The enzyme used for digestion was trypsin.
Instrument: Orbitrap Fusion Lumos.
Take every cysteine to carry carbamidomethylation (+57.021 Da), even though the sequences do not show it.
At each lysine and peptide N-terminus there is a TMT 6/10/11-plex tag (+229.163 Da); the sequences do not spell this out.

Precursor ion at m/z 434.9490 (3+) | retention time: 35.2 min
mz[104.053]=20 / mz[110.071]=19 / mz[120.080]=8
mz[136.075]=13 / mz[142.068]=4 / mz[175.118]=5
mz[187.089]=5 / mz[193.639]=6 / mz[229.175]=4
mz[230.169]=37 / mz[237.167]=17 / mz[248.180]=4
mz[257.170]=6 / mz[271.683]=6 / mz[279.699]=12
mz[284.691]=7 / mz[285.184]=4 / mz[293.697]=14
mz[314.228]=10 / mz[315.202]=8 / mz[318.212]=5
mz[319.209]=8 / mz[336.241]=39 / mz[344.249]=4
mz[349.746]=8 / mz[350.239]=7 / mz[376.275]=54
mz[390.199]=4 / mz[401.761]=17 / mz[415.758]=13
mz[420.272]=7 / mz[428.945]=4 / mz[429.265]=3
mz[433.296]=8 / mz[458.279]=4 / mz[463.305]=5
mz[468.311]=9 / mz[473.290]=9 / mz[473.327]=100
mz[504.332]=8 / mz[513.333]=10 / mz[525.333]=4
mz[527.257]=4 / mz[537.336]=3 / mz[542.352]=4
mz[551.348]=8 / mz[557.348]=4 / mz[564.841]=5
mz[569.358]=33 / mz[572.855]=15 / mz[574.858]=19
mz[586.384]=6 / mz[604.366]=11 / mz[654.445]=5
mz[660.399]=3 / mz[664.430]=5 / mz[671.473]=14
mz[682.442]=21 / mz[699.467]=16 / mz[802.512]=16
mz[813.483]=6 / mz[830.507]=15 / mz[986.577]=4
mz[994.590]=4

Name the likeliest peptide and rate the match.
RVTIMPK
Probability correct: 98%

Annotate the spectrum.
ion	m/z
imm(M)	104.053
b1(2+)	193.639
intact tag	230.169
y2(2+)	237.167
b3-18(2+)	284.691
b3-17(2+)	285.184
b3(2+)	293.697
b4(2+)	350.239
y1	376.275
b5(2+)	415.758
precursor-18(3+)	428.945
b2-17	468.311
y2	473.327
b3-17	569.358
b3	586.384
y3	604.366
a4	671.473
b4-17	682.442
b4	699.467
a5	802.512
b5-17	813.483
b5	830.507

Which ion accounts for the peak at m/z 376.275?
You are looking at y1 at m/z 376.275, which corresponds to the last residue (K), charge 1+.

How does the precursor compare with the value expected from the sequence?
The error is -0.6 ppm, given a calculated m/z of 434.9492.